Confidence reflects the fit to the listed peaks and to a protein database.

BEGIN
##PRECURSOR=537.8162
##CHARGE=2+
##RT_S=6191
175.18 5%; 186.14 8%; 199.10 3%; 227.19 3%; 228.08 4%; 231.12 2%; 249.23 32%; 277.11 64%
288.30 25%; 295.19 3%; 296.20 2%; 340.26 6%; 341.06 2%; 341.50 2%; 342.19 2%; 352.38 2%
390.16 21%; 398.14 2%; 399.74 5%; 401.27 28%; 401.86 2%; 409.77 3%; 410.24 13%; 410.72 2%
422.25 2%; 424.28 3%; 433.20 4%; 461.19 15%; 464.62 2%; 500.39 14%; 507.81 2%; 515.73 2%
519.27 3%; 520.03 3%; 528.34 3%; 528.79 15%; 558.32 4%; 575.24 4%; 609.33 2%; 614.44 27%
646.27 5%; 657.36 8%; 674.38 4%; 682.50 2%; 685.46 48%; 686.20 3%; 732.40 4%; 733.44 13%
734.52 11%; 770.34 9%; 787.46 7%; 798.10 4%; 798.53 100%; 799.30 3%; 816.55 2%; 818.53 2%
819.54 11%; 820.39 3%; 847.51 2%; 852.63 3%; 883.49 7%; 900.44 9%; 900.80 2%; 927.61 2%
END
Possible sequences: {"FELANVLLR": "99%"}
Modifications: none | Calculated mass: 1073.6233 Da | Error: -5.1 ppm | Bond coverage: 8 of 8 | Precursor neutral mass: 1073.618 Da
Peak identities:
175.18  y1
288.30  y2
401.27  y3
500.39  y4
614.44  y5
685.46  y6
798.53  y7
399.74  y7^2
927.61  y8
277.11  b2
390.16  b3
461.19  b4
575.24  b5
674.38  b6
787.46  b7
900.44  b8
558.32  b5-17
657.36  b6-17
770.34  b7-17
883.49  b8-17
249.23  a2
528.79  p-18^2

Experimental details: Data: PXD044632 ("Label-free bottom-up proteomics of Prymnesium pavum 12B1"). This sample is of Prymnesium parvum origin. Recorded for this sample: strain: 12B1; material: lyophilized cell pellet; extract: tryptic peptides (urea/SDS lysate). Proteins were cut into peptides with trypsin. MS2 spectra: CID, acquired on Orbitrap Fusion. Fragment masses are of low resolution, good to about 0.5 m/z.